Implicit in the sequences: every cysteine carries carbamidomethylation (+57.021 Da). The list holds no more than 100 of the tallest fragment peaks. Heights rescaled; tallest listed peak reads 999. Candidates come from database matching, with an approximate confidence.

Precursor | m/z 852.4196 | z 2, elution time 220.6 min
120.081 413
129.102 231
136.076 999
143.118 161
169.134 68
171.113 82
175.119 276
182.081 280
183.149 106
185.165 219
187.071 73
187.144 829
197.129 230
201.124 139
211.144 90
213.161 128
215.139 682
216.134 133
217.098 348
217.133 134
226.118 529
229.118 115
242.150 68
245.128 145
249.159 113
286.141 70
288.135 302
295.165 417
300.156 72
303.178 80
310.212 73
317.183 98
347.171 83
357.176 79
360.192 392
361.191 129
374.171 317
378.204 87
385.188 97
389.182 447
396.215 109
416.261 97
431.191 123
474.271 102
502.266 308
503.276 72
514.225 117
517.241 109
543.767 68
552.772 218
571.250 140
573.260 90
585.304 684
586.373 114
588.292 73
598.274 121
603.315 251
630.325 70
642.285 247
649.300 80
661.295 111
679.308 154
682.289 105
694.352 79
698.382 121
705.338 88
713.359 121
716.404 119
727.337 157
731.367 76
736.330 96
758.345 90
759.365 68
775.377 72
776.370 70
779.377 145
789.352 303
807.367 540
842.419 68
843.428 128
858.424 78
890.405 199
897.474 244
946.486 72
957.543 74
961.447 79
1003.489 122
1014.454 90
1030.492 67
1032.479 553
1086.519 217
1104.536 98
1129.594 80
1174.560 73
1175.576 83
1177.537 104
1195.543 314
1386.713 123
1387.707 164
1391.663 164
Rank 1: FSAPFEGAPQYITLY (confident, 99%)
Modified residues: none
Elemental formula: C83H114N16O23
Calculated mass: 1702.8243 Da
Precursor error: +0.2 ppm
Share of listed intensity explained: 43%
Bond coverage: 8 of 14
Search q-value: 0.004
Precursor neutral mass: 1702.825 Da
Cleavage: one end was not made by the enzyme
Assigned peaks:
182.081,y1+ +Y
295.165,y2+ +L
396.215,y3+ +T
897.474,y7+
679.308,b6+
736.330,b7+ +G
807.367,b8+ +A
1032.479,b10+ +PQ
1195.543,b11+ +Y
378.204,y3-H2O+
217.098,b2-H2O+
288.135,b3-H2O+
385.188,b4-H2O+
661.295,b6-H2O+
789.352,b8-H2O+
1177.537,b11-H2O+
1391.663,b13-H2O+
779.377,a8+
226.118,int GAP
374.171,int PFE
389.182,int PQY
431.191,int PFEG
502.266,int PQYI
603.315,int PQYIT
120.081,imm F
136.076,imm Y

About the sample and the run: Digested with trypsin. Instrument: Q Exactive; fragmentation: HCD.